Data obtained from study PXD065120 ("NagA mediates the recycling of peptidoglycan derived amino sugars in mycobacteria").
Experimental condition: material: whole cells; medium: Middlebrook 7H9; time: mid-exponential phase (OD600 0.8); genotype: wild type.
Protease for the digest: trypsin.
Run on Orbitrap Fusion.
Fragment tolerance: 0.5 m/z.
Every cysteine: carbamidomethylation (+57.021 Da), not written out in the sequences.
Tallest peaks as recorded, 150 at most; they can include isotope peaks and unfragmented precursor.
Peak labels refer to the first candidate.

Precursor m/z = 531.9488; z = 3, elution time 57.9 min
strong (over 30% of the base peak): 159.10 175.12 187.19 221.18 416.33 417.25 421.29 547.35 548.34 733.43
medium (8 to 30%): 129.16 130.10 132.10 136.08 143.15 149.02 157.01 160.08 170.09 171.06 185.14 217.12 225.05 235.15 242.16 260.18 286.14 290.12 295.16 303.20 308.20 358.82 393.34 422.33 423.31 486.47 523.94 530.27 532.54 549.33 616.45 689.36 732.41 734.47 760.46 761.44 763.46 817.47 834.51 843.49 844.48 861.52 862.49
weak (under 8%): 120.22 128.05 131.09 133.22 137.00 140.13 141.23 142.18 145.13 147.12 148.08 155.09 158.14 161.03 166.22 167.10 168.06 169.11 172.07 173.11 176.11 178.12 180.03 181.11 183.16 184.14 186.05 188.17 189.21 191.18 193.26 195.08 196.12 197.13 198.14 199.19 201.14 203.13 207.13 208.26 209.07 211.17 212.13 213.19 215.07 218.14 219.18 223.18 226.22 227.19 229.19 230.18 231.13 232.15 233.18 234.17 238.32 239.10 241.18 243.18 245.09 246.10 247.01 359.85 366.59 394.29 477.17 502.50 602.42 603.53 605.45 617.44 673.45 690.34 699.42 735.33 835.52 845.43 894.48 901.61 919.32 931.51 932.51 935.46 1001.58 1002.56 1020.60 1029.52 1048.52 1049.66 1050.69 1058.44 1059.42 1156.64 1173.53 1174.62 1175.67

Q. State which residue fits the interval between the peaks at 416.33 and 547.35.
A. They sit 131.02 apart, and that matches methionine (M) (residue mass 131.04).

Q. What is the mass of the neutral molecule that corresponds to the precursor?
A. 1592.825 Da. Working: subtract the proton mass 1.00728 from the m/z, then multiply by 3.

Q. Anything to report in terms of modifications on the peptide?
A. No modification to report.

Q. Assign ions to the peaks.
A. 175.12 y(1); 303.20 y(2); 416.33 y(3); 547.35 y(4); 733.43 y(5); 834.51 y(6); 1173.53 y(11); 421.29 b(4); 689.36 b(8); 760.46 b(9); 861.52 b(10); 817.47 y(6)-NH3; 843.49 b(10)-H2O; 143.15 a(2); 393.34 a(4); 159.10 Imm-W; 548.34 y(4) isotope; 690.34 b(8) isotope; 835.52 y(6) isotope; 862.49 b(10) isotope

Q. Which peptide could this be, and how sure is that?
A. {"LGIHPGGGATWMLQR": "firm"}

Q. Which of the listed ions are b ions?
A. b4, b8, b9 and b10.

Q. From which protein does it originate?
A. Enoyl-CoA hydratase (MSMEG_4709, A0R1D1), residues 131 to 145.